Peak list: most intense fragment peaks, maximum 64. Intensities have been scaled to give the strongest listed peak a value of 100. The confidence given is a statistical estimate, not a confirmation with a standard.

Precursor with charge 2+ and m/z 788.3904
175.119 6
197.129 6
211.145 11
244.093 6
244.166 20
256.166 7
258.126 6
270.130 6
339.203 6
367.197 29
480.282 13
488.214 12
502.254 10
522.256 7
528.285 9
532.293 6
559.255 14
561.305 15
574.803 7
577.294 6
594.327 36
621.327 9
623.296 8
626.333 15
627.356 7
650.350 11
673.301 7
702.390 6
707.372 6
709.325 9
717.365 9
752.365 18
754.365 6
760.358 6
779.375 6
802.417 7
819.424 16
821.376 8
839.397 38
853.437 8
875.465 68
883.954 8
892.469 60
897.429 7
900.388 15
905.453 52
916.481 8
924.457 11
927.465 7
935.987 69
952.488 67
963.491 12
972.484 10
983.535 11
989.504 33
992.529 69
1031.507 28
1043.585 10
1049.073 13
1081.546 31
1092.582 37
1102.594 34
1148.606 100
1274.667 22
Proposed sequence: ENPSPVLSMVYDPK
Chance of being right: 99%
Mods: none
Elemental formula: C70H110N16O23S
Precursor error: +0.8 ppm
Backbone bonds with an ion: 8 of 13
Protein: PX domain and WD40 repeat-containing protein (BN1205_069170, B9Q8G5)
Location: 380-393
Ion assignments: {"y(2) +PK": 244.166, "y(4) +YD": 522.256, "y(5) +V": 621.327, "y(6) +M": 752.365, "y(7) +S": 839.397, "y(8) +L": 952.488, "y(10) +PV": 1148.606, "y(10)++": 574.803, "b(2) +EN": 244.093, "int. PVLSM": 528.285, "int. PVLSMV": 627.356}

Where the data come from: Species in the dataset: Homo sapiens and Toxoplasma gondii RH. Sample details: strain: RH AP2XII-1 mAID / AP2XI-2 mAID; material: infected human foreskin fibroblast cells; genotype: AP2XII-1 and AP2XI-2 conditional double knockdown (auxin-inducible degron); treatment: indole-3-acetic acid (AP2 depletion); time: 48 h; medium: DMEM with 10% fetal bovine serum. Digestion enzyme: trypsin. Instrument: Q Exactive HF.